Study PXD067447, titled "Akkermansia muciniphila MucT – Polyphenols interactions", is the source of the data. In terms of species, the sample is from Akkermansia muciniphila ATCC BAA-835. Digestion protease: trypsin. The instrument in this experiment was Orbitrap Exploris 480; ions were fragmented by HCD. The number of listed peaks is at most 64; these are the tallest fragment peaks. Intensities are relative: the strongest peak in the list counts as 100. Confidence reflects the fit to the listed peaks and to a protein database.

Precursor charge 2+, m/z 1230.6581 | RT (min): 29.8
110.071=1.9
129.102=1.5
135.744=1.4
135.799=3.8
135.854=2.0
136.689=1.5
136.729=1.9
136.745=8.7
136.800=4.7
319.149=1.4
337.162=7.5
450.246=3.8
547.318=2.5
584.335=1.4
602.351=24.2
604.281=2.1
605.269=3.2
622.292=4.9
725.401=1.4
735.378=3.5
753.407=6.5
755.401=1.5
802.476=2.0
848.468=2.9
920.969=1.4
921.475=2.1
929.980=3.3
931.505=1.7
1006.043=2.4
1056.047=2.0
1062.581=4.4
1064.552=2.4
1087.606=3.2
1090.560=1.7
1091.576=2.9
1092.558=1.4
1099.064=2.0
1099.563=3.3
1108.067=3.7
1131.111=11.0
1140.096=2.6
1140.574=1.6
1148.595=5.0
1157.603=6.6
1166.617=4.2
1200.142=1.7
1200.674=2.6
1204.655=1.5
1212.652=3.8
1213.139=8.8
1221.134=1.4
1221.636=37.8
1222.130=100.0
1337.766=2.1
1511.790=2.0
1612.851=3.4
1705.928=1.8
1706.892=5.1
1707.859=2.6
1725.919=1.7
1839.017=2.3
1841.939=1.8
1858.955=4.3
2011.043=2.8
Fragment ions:
m/z 602.351: y6
m/z 802.476: y8 +SI
m/z 931.505: y9 +E
m/z 1087.606: y10 +R
m/z 1200.674: y11 +I
m/z 1337.766: y12 +H
m/z 1511.790: y13 +C[Propionamide]
m/z 1612.851: y14 +T
m/z 1725.919: y15 +I
m/z 1839.017: y16 +I
m/z 2011.043: y18 +GD
m/z 1006.043: y18^2
m/z 1062.581: y19^2 +I
m/z 1131.111: y20^2 +H
m/z 1166.617: y21^2 +A
m/z 337.162: b3 +QAH
m/z 450.246: b4 +I
m/z 622.292: b6 +GD
m/z 735.378: b7 +I
m/z 848.468: b8 +I
m/z 1858.955: b16
m/z 929.980: b16^2
m/z 1064.552: b19^2 +PTA
m/z 1108.067: b20^2 +S
m/z 1157.603: b21^2 +V
m/z 129.102: y1-H2O
m/z 584.335: y6-H2O
m/z 319.149: b3-H2O
m/z 604.281: b6-H2O
m/z 605.269: b6-NH3
m/z 1841.939: b16-NH3
m/z 920.969: b16-H2O^2
m/z 921.475: b16-NH3^2
m/z 1056.047: b19-NH3^2
m/z 1099.064: b20-H2O^2
m/z 1099.563: b20-NH3^2
m/z 1148.595: b21-H2O^2
m/z 1221.636: prec-H2O^2
m/z 1222.130: prec-NH3^2
m/z 110.071: imm H
Possible peptides: {"QAHIGDIITC[Propionamide]HIRESIPTASVK": "75%"}
Measured neutral mass: 2459.302 Da